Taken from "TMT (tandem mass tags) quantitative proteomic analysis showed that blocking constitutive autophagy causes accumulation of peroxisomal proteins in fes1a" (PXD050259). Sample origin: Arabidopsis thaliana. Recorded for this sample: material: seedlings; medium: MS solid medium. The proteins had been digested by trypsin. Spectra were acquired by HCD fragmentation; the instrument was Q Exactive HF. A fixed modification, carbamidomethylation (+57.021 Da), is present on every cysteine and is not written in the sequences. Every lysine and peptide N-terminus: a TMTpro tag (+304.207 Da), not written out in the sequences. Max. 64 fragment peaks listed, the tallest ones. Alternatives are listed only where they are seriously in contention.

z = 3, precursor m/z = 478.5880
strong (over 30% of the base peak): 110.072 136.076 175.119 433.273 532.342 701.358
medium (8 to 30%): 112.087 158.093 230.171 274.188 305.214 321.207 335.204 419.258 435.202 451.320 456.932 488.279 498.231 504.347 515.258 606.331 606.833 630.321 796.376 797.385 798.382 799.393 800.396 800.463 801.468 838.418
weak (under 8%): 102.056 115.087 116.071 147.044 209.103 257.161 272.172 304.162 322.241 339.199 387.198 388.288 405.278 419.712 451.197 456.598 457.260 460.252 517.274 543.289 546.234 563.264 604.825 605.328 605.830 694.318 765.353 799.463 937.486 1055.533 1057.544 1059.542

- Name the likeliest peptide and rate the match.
  QVHASM(ox)GEVR [confident]

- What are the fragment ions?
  [(102.06, "Imm-E"), (110.07, "Imm-H"), (112.09, "Imm-R-NH3"), (158.09, "y1-NH3"), (175.12, "y1"), (209.10, "internal HA"), (257.16, "y2-NH3"), (274.19, "y2"), (305.21, "cleaved tag"), (335.20, "b3²⁺"), (405.28, "a1"), (433.27, "b1"), (460.25, "y4"), (504.35, "a2"), (532.34, "b2"), (543.29, "y5-CH4SO"), (630.32, "b9²⁺"), (694.32, "y6"), (701.36, "y7-CH4SO"), (765.35, "y7"), (838.42, "y8-CH4SO"), (937.49, "y9-CH4SO")]

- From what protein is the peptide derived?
  Serine/threonine-protein kinase SRK2B (SRK2B, Q9C958), residues 350 to 359; it is shared, with other genes numbering 2.

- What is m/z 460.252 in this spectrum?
  m/z: 460.252 | Ion: y4 | Description: the last 4 residues (GEVR), charge 1+